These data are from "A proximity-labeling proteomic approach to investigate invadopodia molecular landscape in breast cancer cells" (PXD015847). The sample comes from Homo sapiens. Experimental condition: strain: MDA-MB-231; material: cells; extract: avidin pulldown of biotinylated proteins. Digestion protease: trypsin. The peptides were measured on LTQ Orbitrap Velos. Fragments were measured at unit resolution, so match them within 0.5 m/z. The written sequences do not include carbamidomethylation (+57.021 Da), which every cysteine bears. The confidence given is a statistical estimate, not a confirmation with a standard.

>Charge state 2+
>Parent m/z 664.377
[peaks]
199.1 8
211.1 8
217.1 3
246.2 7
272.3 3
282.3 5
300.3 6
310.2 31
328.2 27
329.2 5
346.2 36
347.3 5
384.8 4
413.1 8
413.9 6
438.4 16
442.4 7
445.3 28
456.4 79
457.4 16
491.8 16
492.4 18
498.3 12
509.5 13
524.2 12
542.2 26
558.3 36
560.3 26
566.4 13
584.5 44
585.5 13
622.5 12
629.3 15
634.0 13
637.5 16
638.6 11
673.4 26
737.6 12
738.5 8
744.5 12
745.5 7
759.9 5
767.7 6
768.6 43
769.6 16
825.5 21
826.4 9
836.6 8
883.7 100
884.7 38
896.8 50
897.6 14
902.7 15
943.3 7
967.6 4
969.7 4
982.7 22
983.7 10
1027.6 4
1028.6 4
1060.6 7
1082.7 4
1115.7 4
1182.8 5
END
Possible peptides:
1. [+27.9949]-TSEVDLAKPLVK (90%)
PTMs: formylation on the N-terminus
Protein: Programmed cell death 6-interacting protein (PDCD6IP, Q8WUM4)
Position in protein: 12-23
Order taken from the database: T1-S2, V11-K12
Assignments:
| m/z | ion |
|---|---|
| 883.7 | y(8) |
| 456.4 | y(4) |
| 584.5 | y(5) |
| 768.6 | y(7) |
| 884.7 | y(8) isotope |
| 346.2 | b(3) |
| 445.3 | b(4) |
| 328.2 | b(3)-H2O |
| 542.2 | b(5)-H2O or b(10)²⁺ |
| 560.3 | b(5) |
| 673.4 | b(6) |
| 982.7 | y(9) |
| 637.5 | y(6)-H2O |
| 769.6 | y(7) isotope |
| 457.4 | y(4) isotope |
| 438.4 | y(4)-H2O |
| 585.5 | y(5) isotope |
| 566.4 | y(5)-H2O |
| 744.5 | b(7) |
| 983.7 | y(9) isotope |
| 199.1 | b(2)-H2O |
| 745.5 | b(7) isotope |
| 246.2 | y(2) |
| 442.4 | y(8)²⁺ |
| 384.8 | y(7)²⁺ |
| 969.7 | b(9) |
| 1082.7 | b(10) |
| 217.1 | b(2) |